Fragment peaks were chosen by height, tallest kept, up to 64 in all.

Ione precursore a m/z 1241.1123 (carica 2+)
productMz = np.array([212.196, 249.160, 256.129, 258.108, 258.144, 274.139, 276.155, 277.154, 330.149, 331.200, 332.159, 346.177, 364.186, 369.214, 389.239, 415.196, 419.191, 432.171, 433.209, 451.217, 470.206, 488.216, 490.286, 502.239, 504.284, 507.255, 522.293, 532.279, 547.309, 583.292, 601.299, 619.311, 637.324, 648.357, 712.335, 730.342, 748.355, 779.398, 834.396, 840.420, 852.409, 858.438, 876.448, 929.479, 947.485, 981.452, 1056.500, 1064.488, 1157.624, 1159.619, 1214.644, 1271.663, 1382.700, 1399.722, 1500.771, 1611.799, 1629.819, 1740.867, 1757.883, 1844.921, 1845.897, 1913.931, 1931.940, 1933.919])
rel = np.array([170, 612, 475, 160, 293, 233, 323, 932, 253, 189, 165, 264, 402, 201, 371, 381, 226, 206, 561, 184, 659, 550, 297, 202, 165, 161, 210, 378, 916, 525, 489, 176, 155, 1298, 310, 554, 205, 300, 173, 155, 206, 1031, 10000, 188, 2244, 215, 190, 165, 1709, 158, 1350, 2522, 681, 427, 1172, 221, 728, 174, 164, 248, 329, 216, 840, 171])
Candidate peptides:
1) YLSSVSSQETQGGPLAPMTGTIEK | high, 99%
Calculated mass: 2480.2105 Da
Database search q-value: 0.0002
From protein: Methylcrotonoyl-CoA carboxylase subunit alpha, mitochondrial (MCCC1, Q96RQ3)
Protein's organism: Homo sapiens
Neutral mass: 2480.210 Da
Interpreted peaks:
* 276.155 = y2
* 389.239 = y3
* 490.286 = y4
* 547.309 = y5
* 648.357 = y6
* 779.398 = y7
* 876.448 = y8
* 947.485 = y9
* 1157.624 = y11
* 1214.644 = y12
* 1271.663 = y13
* 1399.722 = y14
* 1500.771 = y15
* 1629.819 = y16
* 1757.883 = y17
* 1844.921 = y18
* 1931.940 = y19
* 277.154 = b2
* 364.186 = b3
* 451.217 = b4
* 637.324 = b6
* 852.409 = b8
* 981.452 = b9
* 258.144 = y2-H2O
* 858.438 = y8-H2O
* 929.479 = y9-H2O
* 1382.700 = y14-NH3
* 1611.799 = y16-H2O
* 1913.931 = y19-H2O
* 346.177 = b3-H2O
* 433.209 = b4-H2O
* 532.279 = b5-H2O
* 619.311 = b6-H2O
* 834.396 = b8-H2O
* 1064.488 = b10-H2O
* 249.160 = a2
* 256.129 = internal SSV-H2O
* 258.108 = internal QE
* 274.139 = internal SSV
* 330.149 = internal PMT
* 432.171 = internal SSQE
* 488.216 = internal PMTGT
* 601.299 = internal PMTGTI

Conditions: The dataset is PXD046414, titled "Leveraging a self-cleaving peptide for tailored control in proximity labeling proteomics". Sample from Homo sapiens. Sample conditions: material: cells; extract: streptavidin pull-down of biotinylated proteins. Cleavage enzyme: trypsin. Instrument used: Q Exactive HF. The peak lists were processed by MaxQuant, which moves fragments of known charge to their 1+ m/z.